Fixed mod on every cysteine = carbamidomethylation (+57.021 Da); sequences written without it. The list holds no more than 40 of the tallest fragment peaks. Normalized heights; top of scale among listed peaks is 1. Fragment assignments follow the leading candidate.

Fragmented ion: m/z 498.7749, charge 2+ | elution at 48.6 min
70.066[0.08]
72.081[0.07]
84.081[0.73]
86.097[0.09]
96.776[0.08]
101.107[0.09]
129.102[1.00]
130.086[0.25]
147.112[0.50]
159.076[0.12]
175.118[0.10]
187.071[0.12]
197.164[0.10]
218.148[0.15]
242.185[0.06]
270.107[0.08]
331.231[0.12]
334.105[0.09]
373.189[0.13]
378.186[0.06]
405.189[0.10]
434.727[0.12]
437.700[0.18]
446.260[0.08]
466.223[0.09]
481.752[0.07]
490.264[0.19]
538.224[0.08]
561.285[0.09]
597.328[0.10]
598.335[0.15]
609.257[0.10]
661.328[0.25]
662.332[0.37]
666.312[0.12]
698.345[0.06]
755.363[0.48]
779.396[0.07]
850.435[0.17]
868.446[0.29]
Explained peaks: 129.102 [y1-H2O], 84.081 [K-NH3 immonium], 147.112 [y1], 755.363 [y7], 868.446 [y8], 130.086 [y1-NH3], 490.264 [parent-NH3++], 850.435 [b8], 218.148 [y2], 331.231 [y3], 434.727 [y8++], 666.312 [b6], 101.107 [a1], 86.097 [L/I immonium], 561.285 [y5], 446.260 [y4], 779.396 [b7], 242.185 [b2], 378.186 [y7++], 698.345 [y6]
ID: KLGHN(+0.98)DLAK 99%
Mods: deamidation on N5
Share of listed intensity explained: 66%
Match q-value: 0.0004
Measured neutral mass: 995.535 Da
Order taken from the database: none

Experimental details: Sample details: organism: Synechococcus; treatment: cyanophage infection. Proteins were proteolysed with trypsin. Fragmentation by HCD; spectra measured on Q Exactive.